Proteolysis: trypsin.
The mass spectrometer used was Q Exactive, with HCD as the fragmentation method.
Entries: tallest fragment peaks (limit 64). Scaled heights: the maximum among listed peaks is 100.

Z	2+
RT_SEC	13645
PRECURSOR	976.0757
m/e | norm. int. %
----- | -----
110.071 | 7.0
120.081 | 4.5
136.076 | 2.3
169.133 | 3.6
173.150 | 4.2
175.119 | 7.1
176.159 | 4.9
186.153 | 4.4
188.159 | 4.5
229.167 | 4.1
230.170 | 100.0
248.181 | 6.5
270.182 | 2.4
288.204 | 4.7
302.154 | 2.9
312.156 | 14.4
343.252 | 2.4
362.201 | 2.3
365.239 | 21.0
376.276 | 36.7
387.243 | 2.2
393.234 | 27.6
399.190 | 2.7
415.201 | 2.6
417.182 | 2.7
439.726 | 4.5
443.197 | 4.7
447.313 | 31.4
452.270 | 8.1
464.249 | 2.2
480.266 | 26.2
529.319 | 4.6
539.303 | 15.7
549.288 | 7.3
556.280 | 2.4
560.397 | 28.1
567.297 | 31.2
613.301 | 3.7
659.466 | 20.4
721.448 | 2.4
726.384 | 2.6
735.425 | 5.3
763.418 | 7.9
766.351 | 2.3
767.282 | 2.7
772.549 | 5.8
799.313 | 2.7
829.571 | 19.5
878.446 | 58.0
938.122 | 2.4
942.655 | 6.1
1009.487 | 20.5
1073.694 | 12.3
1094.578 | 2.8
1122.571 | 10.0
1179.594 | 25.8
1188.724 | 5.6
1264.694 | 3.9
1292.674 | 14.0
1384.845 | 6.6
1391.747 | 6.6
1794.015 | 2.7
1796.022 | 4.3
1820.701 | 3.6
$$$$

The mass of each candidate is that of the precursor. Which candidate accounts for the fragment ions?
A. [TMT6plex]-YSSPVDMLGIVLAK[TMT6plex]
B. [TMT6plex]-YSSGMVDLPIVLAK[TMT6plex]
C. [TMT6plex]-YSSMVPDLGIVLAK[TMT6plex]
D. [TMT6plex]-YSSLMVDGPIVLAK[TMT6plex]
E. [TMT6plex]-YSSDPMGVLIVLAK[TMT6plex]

Answer A: [TMT6plex]-YSSPVDMLGIVLAK[TMT6plex].

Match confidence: fairly high, 90%
Peaks accounted for:
230.17  whole tag
878.45  b6
376.28  y1
447.31  y2
567.30  b3
560.40  y3
393.23  b1
480.27  b2
1179.59  b9
365.24  a1
1009.49  b7
659.47  y4
829.57  y6
539.30  a3
312.16  PVD internal
1292.67  b10
1073.69  y8
1122.57  b8
452.27  a2
763.42  b5
549.29  b3-H2O
1384.85  y11
1391.75  b11
942.66  y7
772.55  y5
1188.72  y9
735.43  a5
443.20  PVDM internal
1264.69  a10
613.30  PVDMLG internal
302.15  MLG internal
1094.58  a8
417.18  DMLG internal
399.19  SPVD internal
556.28  PVDML internal
270.18  GIV internal
136.08  immonium Y